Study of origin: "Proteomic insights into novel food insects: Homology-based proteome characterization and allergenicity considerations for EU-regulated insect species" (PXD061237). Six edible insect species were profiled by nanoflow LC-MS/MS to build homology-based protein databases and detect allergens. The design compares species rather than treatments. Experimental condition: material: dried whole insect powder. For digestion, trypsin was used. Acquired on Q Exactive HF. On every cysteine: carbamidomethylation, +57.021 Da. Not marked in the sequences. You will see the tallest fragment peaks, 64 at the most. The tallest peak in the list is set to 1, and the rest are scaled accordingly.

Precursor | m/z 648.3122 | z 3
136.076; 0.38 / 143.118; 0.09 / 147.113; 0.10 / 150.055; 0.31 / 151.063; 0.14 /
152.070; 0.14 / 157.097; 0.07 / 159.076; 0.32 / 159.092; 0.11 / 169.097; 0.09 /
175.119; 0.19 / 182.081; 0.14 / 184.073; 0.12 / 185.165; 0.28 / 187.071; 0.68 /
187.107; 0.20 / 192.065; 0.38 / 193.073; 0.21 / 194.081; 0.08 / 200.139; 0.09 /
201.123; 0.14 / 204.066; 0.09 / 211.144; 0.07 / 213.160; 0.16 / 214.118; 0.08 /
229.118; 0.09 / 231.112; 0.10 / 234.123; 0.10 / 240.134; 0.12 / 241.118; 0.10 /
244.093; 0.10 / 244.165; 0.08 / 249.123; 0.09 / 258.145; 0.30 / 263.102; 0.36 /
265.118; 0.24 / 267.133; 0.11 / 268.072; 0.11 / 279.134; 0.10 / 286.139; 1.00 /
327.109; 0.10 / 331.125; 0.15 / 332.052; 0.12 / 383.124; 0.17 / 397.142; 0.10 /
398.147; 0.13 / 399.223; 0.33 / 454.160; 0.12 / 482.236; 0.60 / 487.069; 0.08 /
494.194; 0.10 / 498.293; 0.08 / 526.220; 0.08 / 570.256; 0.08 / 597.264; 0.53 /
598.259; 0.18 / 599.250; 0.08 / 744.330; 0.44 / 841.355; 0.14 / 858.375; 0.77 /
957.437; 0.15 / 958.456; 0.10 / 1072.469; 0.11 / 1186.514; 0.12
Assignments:
175.119 y1
482.236 y4
597.264 y5
744.330 y6
858.375 y7
957.437 y8
1072.469 y9
1186.514 y10
187.071 b2
286.139 b3
399.223 b4
498.293 b5
841.355 y7-NH3
159.076 a2
258.145 a3
169.097 internal VS-H2O
185.165 internal VI-CO
187.107 internal VS
213.160 internal VI
214.118 internal VN
263.102 internal FD
331.125 internal TND
136.076 imm Y
ID: DAVIVSATNDVNFDGSYR
Confidence in the match: near certain, 99%
Mods: none
Formula: C83H127N23O31
Monoisotopic mass: 1941.9068 Da
Matched intensity: 60%
Cleavages seen: 12 of 17
Protein match: Endocuticle structural glycoprotein Abd-3 (Abd-3, A0A222NTA2)
Residues: 15-32
Precursor neutral mass: 1941.915 Da
Residues the ladder does not order: D1-A2, S6-T8, G15-Y17